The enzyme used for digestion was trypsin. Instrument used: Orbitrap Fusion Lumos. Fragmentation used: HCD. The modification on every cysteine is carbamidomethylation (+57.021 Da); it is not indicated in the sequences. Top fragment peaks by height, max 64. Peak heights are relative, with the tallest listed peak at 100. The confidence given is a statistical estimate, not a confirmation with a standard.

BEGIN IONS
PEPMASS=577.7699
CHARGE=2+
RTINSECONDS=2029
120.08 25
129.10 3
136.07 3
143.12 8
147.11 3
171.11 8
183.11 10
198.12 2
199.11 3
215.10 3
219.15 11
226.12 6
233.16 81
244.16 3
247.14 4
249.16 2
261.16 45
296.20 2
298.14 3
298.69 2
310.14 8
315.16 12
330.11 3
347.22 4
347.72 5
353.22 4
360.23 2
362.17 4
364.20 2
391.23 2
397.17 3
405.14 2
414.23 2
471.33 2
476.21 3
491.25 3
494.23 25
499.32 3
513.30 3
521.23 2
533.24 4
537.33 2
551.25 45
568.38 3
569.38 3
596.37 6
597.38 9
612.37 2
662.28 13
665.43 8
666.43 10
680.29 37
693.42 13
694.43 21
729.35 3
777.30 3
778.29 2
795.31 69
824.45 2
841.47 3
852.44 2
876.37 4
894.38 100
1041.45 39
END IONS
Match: IFVDEGPSM(diox)K
Certainty: good
Also possible: none close
PTMs: dioxidation on M9 | Theoretical neutral mass: 1153.5325 Da | Intensity explained: 75% | Backbone bonds with an ion: 9 of 9 | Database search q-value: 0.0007 | Order not shown by the fragments: none
Peak labels:
y1+: 147.11
y2+: 310.14
y3+: 397.17
y4+: 494.23
y5+: 551.25
y6+: 680.29
y7+: 795.31
y8+: 894.38
y9+: 1041.45
y9++: 521.23
b2+: 261.16
b3+: 360.23
y1-H2O+: 129.10
y4-H2O+: 476.21
y5-H2O+: 533.24
y6-H2O+: 662.28
y7-H2O+: 777.30
y7-NH3+: 778.29
y8-H2O+: 876.37
a2+: 233.16
int. VD: 215.10
int. FV-CO: 219.15
int. FV: 247.14
int. FVD: 362.17
int. GPSM(diox): 405.14
imm. F: 120.08